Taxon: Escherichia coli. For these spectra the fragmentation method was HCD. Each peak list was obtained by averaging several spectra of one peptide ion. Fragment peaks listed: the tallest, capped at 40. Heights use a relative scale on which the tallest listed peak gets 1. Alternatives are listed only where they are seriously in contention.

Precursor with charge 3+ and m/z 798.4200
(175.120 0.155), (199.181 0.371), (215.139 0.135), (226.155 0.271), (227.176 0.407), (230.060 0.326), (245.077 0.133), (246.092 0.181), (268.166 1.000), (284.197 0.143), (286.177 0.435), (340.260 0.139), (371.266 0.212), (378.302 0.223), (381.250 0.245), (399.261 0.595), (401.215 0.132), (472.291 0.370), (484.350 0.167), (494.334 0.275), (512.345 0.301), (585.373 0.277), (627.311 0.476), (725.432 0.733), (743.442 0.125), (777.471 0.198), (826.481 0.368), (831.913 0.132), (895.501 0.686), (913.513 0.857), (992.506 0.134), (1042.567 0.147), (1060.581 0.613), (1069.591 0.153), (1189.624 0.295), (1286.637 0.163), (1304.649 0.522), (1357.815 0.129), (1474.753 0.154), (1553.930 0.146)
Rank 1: ATLLLLGMGLDEFS(ac)M(ox)SAISIPR, probability 0.70 or ATLLLLGM(ox)GLDEFS(ac)MSAISIPR, probability 0.15
Positional isomers that this scan does not fully resolve.
Protein: Phosphoenolpyruvate-protein phosphotransferase (ptsI, P08839) | Taxon: Escherichia coli
Fragment ions (top candidate):
(175.120 0.155) = y1, (199.181 0.371) = ?, (215.139 0.135) = ?, (226.155 0.271) = ?, (227.176 0.407) = ?, (230.060 0.326) = ?, (245.077 0.133) = ?, (246.092 0.181) = int(GMG), (268.166 1.000) = b3-18, (284.197 0.143) = int(LLG), (286.177 0.435) = b3, (340.260 0.139) = int(LLL), (371.266 0.212) = a4, (378.302 0.223) = ?, (381.250 0.245) = b4-18, (399.261 0.595) = b4, (401.215 0.132) = ?, (472.291 0.370) = y4, (484.350 0.167) = a5, (494.334 0.275) = b5-18, (512.345 0.301) = b5, (585.373 0.277) = y5, (627.311 0.476) = ?, (725.432 0.733) = y7-18, (743.442 0.125) = y7, (777.471 0.198) = ?, (826.481 0.368) = y8-64, (831.913 0.132) = ?, (895.501 0.686) = ?, (913.513 0.857) = ?, (992.506 0.134) = ?, (1042.567 0.147) = ?, (1060.581 0.613) = ?, (1069.591 0.153) = ?, (1189.624 0.295) = ?, (1286.637 0.163) = ?, (1304.649 0.522) = ?, (1357.815 0.129) = ?, (1474.753 0.154) = ?, (1553.930 0.146) = ?